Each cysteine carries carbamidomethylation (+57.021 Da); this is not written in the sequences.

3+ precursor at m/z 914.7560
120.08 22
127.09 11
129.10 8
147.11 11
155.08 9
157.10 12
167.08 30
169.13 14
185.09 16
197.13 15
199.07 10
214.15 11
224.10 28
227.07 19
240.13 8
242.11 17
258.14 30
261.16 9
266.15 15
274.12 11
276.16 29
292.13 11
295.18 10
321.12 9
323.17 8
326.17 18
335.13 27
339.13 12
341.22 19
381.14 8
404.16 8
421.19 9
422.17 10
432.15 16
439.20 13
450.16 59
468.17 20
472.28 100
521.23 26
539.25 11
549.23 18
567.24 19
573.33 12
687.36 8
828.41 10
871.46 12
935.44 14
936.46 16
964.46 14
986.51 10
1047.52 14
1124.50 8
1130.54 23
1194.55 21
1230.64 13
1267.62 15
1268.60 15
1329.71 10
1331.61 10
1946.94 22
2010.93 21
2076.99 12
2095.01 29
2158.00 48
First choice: EDGPSVFGSFFLQHCVTM[Oxidation]NTPVEK [0.90]
Mods: oxidation on M18
Elemental formula: C121H180N30O39S2
Mass error: -0.1 ppm
Matched intensity: 48%
Order not fixed by the main ion series: E1-V6, G8-Q13, C15-V16, T17-M18, P21-V22
Labelled peaks: 147.11 y_1; 276.16 y_2; 472.28 y_4; 573.33 y_5; 687.36 y_6; 935.44 y_8; 1194.55 y_10; 1331.61 y_11; 2010.93 y_17; 2158.00 y_18; 129.10 y_1-H2O; 258.14 y_2-H2O; 1130.54 y_10-CH4SO; 1946.94 y_17-CH4SO; 227.07 b_2-H2O; 381.14 b_4-H2O; 468.17 b_5-H2O; 567.24 b_6-H2O; 224.10 GPS-H2O internal; 242.11 GPS internal; 274.12 FGS-H2O internal; 292.13 FGS internal; 326.17 PVE internal; 439.20 FGSF internal; 120.08 immonium F

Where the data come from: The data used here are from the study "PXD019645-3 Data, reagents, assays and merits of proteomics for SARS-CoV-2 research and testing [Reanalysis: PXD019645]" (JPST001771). The peptides result from digestion with trypsin. Data were collected on Orbitrap Fusion Lumos.